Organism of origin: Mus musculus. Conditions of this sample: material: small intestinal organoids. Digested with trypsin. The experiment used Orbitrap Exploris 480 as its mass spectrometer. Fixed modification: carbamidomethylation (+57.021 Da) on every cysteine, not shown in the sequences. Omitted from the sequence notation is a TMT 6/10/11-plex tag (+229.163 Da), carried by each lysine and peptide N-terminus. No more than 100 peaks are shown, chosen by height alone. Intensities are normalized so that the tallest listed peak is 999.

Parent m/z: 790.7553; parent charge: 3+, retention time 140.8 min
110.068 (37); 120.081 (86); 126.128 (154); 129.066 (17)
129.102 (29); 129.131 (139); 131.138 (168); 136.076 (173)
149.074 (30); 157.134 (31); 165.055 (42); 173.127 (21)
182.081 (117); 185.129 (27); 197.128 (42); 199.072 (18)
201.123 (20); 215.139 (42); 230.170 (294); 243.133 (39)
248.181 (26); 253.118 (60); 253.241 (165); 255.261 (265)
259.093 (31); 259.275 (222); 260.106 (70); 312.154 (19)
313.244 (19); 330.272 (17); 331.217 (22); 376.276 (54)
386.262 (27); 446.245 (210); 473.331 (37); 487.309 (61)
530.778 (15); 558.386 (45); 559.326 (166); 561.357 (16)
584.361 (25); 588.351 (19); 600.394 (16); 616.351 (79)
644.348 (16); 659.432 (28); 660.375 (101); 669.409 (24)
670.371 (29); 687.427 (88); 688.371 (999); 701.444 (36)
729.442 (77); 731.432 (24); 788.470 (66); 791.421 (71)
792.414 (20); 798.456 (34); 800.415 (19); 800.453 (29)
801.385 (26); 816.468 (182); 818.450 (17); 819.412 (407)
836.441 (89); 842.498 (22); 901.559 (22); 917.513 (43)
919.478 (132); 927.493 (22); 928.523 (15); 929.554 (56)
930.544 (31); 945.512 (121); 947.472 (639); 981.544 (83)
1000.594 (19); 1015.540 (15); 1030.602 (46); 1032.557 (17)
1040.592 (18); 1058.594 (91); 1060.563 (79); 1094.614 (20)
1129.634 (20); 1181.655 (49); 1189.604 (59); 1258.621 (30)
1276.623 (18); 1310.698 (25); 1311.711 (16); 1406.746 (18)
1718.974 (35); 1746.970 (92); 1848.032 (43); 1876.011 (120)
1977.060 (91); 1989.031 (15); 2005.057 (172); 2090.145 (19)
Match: TDLEMQIESLKEELAY
Posterior probability: 99%
Modified residues: only the fixed ones | Molecular formula: C99[13C]8H174N20[15N]2O35S | Calculated monoisotopic mass: 2369.2442 Da | Error: -0.0 ppm | Source protein: Keratin, type I cytoskeletal 19 (Krt19, P19001) | Precursor neutral mass: 2369.244 Da | Order not shown by the fragments: none
Fragment annotation: y1 (182.08); y2 (253.12); y6 (981.54); y8 (1181.66); y9 (1310.70); b1 (331.22); b2 (446.25); b3 (559.33); b4 (688.37); b5 (819.41); b6 (947.47); b7 (1060.56); b8 (1189.60); b9 (1276.62); b11 (1746.97); b12 (1876.01); b13 (2005.06); b9-H2O (1258.62); a4 (660.38); a5 (791.42); a6 (919.48); a7 (1032.56); a11 (1718.97); a13 (1977.06); int(LA-CO) (157.13); int(SL-CO) (173.13); int(LA) (185.13); int(SL) (201.12); int(LE-CO) (215.14); int(LE) (243.13); int(EE) (259.09); int(MQ) (260.11); int(KE) (487.31); int(LKE) (600.39); int(KEE) (616.35); int(ESLK) (687.43); imm. Y (136.08); tag ion (230.17); reporter (126.13); reporter (129.13); reporter (131.14); y9 13C (1311.71)